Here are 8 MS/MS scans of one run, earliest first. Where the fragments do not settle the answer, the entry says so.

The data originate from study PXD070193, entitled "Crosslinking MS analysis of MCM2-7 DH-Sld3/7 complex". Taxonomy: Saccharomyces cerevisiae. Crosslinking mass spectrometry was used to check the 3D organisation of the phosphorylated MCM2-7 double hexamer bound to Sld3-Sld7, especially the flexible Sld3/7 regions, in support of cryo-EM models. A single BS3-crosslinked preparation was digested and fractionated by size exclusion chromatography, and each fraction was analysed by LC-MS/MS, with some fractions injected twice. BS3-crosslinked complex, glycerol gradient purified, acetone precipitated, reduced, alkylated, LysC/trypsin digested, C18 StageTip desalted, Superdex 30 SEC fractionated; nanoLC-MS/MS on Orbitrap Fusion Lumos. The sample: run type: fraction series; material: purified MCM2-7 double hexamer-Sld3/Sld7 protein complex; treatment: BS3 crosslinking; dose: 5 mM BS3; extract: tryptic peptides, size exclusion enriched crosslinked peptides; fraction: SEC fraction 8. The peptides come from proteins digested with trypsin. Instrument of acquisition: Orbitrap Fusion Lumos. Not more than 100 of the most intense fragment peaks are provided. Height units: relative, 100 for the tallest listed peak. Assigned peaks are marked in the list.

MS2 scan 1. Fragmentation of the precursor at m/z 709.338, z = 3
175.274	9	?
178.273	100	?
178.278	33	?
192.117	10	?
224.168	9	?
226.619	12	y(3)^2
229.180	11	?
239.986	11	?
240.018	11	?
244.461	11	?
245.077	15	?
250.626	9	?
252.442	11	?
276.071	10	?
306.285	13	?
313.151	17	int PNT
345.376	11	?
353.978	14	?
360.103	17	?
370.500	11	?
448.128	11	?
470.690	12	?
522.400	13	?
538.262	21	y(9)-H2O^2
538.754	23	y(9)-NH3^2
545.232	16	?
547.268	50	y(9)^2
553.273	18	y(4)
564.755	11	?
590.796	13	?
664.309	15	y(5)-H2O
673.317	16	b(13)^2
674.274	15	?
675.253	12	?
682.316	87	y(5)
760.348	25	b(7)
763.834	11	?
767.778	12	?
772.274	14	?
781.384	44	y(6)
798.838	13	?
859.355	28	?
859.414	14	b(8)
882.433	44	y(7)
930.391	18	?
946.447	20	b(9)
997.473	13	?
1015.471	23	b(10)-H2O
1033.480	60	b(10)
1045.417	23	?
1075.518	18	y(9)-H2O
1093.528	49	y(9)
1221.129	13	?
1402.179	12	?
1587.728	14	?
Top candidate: KVNDSTN[+0.9840]VSSPNTVETYNR
Reliability: low
Not ruled out: KVN[+0.9840]DSTNVSSPNTVETYNR (low)
The doubt is over which residue is modified.
From protein: DNA replication regulator SLD3 (SLD3, P53135)

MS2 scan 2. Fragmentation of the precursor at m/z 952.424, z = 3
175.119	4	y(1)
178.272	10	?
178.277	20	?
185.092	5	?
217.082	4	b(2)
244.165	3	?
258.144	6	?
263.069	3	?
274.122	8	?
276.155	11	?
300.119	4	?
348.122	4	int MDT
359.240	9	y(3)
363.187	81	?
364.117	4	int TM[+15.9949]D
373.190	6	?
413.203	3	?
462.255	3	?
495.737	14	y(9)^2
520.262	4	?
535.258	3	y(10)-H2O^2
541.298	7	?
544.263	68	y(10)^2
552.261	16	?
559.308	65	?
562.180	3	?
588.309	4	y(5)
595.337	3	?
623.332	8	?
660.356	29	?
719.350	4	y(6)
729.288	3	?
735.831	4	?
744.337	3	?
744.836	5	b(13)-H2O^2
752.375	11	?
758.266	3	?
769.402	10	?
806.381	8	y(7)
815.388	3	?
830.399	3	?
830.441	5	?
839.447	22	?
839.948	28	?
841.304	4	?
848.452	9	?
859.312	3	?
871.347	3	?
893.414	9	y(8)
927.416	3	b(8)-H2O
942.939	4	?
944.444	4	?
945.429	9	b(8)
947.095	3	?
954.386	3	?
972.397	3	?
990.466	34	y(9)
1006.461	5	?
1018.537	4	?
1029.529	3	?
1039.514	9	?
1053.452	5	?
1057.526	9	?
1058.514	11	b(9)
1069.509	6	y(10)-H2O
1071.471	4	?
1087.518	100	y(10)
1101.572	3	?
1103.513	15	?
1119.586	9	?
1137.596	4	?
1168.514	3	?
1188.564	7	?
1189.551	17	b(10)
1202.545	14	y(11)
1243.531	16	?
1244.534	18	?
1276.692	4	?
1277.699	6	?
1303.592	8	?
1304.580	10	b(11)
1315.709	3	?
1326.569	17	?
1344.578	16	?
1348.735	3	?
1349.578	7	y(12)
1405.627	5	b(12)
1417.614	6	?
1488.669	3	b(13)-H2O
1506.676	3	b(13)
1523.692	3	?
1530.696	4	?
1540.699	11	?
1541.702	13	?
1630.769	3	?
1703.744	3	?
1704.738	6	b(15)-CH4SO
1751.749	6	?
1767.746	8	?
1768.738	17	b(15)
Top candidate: TN[+0.9840]EIRSENLMDTTM[+15.9949]DPPSSMNDALR
Reliability: low
Not ruled out: TNEIRSEN[+0.9840]LMDTTM[+15.9949]DPPSSMNDALR (very low)
The doubt is over which residue is modified.
From protein: DNA replication licensing factor MCM7 (MCM7, P38132)

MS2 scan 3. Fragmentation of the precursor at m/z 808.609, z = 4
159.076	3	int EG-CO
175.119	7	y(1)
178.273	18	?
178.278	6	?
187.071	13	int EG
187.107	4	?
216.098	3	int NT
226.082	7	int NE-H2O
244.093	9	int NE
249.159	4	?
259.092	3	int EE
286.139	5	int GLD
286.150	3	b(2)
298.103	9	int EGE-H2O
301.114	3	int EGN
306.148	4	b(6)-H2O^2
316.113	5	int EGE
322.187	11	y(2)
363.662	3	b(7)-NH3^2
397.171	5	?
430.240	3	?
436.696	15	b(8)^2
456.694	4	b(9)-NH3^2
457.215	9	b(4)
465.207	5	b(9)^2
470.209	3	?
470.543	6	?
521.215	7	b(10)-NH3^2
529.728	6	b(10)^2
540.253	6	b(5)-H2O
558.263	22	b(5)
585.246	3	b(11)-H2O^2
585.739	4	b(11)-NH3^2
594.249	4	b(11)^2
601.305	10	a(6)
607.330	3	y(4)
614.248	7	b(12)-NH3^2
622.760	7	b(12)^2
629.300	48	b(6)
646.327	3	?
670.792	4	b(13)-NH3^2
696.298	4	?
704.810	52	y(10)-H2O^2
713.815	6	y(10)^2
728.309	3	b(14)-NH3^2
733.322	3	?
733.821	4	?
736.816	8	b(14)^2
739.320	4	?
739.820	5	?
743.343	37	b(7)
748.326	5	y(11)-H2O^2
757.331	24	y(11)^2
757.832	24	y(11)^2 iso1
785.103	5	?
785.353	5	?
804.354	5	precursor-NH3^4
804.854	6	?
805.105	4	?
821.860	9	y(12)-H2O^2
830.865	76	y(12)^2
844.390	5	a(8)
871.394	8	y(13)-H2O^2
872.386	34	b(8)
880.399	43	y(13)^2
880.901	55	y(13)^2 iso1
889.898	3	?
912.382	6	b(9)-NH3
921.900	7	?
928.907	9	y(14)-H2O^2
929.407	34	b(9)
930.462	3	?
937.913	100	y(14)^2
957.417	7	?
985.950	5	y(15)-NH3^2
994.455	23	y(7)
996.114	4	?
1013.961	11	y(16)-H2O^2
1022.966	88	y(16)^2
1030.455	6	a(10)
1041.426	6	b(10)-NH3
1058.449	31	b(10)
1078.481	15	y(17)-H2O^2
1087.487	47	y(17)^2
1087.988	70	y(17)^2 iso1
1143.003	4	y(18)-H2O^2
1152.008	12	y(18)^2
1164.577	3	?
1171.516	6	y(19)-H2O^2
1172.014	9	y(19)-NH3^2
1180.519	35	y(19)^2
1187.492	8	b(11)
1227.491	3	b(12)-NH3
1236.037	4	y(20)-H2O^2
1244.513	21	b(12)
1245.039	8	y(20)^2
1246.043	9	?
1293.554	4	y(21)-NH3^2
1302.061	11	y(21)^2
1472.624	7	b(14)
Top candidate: REGNTANEGEEGLDVFSW[+15.9949]TEEEEREFR
Reliability: medium

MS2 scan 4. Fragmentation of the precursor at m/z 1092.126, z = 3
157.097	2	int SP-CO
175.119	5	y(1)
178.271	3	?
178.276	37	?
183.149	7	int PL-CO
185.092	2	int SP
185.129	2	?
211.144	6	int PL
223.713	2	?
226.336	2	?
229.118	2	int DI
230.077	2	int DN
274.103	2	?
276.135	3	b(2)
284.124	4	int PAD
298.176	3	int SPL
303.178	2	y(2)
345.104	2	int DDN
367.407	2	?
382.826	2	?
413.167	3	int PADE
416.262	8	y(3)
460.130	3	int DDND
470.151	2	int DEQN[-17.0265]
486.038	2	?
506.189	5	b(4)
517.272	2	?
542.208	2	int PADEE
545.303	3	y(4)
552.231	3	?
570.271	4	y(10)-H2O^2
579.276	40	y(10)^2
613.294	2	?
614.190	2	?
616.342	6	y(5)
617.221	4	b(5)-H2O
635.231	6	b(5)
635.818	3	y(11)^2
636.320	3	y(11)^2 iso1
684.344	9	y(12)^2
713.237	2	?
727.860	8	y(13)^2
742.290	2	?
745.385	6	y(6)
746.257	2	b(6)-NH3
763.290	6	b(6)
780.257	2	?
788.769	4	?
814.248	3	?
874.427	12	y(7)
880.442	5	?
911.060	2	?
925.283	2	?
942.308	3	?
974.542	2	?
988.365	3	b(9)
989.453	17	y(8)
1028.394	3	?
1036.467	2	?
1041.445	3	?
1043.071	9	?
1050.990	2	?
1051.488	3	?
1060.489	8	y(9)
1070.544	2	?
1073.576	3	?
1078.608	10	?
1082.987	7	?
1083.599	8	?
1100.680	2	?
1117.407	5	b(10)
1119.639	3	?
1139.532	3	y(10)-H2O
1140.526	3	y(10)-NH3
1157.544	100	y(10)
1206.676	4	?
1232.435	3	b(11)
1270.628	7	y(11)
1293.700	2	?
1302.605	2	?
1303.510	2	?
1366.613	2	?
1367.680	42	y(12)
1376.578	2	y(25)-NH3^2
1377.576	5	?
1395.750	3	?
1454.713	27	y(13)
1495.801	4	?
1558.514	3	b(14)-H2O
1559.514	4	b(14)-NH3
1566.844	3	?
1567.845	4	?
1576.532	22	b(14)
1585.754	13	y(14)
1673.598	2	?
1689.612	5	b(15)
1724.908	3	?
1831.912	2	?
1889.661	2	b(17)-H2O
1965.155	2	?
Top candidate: FQDDEQN[-17.0265]AGEDDNDIMSPLPADEEAELQR
Reliability: medium

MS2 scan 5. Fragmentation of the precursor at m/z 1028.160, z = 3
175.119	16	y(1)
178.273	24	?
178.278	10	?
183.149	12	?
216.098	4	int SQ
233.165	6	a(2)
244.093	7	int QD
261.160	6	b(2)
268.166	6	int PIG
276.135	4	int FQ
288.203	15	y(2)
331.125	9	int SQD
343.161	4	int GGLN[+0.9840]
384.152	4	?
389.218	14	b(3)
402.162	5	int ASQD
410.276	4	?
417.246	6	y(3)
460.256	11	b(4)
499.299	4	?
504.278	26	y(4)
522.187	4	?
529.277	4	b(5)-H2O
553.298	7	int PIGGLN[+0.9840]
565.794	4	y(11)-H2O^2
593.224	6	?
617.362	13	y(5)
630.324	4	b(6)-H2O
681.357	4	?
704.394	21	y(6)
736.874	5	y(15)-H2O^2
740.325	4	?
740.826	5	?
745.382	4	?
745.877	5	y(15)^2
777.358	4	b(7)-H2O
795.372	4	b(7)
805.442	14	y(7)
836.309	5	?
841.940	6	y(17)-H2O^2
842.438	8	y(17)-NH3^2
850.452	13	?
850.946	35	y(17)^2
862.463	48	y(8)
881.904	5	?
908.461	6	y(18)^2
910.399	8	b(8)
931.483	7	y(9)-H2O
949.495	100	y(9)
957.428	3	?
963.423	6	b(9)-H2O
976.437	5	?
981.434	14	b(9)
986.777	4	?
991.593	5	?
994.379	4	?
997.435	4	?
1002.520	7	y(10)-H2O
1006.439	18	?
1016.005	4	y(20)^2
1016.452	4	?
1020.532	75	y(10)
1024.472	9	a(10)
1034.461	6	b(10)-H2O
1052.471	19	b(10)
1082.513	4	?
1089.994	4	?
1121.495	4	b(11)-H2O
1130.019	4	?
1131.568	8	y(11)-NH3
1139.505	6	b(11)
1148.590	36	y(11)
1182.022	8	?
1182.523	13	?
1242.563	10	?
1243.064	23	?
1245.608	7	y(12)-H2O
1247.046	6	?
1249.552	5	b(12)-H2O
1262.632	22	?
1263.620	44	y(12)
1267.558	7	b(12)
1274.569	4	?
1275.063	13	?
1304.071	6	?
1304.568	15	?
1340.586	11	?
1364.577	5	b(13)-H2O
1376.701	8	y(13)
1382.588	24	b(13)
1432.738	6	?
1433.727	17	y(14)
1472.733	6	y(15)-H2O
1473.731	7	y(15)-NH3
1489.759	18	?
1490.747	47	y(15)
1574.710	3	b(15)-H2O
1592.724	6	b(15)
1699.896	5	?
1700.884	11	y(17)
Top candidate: LFQASTM[+15.9949]DAASQDPIGGLN[+0.9840]QASGTSLSEIR
Reliability: fairly high
Elemental formula: C128H208N36O50S
Matched intensity: 72%
Cleavages seen: 25 of 29
From protein: Minichromosome maintenance protein 5 (MCM5, P29496)
Residues whose order the peaks leave open: L1-F2, S5-M7, P14-I15

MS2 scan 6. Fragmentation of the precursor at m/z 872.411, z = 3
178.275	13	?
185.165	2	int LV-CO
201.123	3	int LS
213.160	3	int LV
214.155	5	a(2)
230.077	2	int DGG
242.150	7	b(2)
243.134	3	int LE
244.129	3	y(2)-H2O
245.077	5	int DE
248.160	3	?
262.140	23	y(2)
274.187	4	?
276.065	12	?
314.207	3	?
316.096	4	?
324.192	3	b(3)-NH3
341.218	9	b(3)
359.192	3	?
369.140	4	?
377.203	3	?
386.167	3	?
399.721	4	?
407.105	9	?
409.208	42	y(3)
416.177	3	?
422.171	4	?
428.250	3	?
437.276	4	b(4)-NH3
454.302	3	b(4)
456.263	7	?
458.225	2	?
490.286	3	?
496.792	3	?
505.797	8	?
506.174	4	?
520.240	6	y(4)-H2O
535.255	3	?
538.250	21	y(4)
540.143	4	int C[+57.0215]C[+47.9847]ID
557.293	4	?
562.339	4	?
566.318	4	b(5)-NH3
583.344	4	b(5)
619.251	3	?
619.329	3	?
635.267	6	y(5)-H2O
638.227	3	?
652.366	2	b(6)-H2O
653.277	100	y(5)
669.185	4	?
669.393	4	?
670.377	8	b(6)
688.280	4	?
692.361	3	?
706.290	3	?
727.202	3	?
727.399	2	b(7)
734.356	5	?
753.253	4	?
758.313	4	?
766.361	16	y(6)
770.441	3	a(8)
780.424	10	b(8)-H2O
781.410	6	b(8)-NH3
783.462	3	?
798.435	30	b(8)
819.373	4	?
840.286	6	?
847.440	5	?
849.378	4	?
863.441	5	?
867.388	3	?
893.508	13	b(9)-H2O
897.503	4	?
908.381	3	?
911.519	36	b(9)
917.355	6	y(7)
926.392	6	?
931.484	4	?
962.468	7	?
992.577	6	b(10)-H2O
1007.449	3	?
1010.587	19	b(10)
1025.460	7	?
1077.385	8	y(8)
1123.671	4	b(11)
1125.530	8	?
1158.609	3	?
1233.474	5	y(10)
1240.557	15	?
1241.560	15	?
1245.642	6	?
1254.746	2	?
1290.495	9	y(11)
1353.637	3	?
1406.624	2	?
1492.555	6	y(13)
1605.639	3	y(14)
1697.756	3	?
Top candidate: QLVLESGALVLSDGGVC[+57.0215]C[+47.9847]IDEFDK
Reliability: fairly high
Elemental formula: C110H179N27O42S2
Matched intensity: 62%
Cleavages seen: 19 of 23
From protein: DNA replication licensing factor MCM4 (MCM4, P30665)
Residues whose order the peaks leave open: Q1-L2, S12-D13, G15-V16, D23-K24

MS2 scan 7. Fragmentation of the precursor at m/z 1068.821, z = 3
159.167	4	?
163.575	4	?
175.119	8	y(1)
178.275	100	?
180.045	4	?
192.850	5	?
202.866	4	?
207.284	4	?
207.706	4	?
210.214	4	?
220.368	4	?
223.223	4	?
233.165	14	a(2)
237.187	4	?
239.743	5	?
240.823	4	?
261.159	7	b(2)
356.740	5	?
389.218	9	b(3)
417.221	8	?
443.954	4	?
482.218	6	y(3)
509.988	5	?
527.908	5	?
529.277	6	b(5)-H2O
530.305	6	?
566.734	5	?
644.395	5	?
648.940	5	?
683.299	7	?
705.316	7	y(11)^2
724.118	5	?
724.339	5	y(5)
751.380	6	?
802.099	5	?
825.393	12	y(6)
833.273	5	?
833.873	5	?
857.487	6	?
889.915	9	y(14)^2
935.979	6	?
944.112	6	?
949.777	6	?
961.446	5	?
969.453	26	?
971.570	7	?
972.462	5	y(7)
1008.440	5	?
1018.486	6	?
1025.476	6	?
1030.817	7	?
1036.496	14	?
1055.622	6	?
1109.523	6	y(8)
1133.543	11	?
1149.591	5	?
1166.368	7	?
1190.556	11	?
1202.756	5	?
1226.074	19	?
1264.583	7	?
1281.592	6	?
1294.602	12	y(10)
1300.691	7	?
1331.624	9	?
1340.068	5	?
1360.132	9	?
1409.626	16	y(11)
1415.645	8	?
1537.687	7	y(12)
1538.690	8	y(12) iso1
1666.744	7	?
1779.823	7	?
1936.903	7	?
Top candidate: FLQGTQADDLVS[+79.9663]AIQQN[+0.9840]ANHFTELFC[+57.0215]R
Reliability: fairly high
Elemental formula: C136H207N38O48PS
Matched intensity: 23%
Cleavages seen: 12 of 26
From protein: DNA replication licensing factor MCM7 (MCM7, P38132)
Residues whose order the peaks leave open: F1-L2, G4-A13, I14-Q15, A18-N19, E23-L24, F25-C26

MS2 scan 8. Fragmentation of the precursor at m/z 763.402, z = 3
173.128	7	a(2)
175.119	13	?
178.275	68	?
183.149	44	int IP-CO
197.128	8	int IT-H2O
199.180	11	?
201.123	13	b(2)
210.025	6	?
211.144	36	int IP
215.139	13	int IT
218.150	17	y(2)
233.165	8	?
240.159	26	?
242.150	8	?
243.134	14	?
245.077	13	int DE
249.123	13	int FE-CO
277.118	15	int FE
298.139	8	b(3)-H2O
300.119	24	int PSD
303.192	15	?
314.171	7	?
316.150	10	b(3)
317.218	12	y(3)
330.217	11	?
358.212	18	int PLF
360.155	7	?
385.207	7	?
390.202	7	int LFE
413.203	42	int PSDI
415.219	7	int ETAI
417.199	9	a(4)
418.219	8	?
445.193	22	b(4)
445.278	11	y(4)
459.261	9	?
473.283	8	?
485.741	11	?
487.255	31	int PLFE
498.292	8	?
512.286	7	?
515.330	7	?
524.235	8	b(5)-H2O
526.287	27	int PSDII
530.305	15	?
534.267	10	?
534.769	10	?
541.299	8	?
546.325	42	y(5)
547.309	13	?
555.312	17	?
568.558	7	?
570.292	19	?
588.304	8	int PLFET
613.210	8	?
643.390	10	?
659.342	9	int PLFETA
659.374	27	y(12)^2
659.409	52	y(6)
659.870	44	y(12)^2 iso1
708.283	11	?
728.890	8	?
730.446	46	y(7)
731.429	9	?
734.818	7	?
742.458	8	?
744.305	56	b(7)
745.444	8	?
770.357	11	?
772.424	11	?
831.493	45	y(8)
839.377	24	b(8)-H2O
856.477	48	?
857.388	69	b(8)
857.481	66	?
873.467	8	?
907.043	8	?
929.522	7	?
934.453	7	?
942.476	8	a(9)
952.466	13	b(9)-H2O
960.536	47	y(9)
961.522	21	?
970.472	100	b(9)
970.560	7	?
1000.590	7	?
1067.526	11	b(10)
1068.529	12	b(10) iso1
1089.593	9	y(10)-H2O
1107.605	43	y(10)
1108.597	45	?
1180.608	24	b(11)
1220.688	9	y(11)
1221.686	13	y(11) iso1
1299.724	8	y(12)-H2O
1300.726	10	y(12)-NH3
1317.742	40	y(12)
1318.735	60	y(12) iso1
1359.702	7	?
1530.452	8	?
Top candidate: LSDEPSDIIPLFETAITQVAK as its M+1 isotope
Reliability: fairly high
Elemental formula: C103H167N23O35
Matched intensity: 65%
Cleavages seen: 16 of 20
From protein: Minichromosome maintenance protein 5 (MCM5, P29496)
Residues whose order the peaks leave open: L1-S2, P5-D7, A20-K21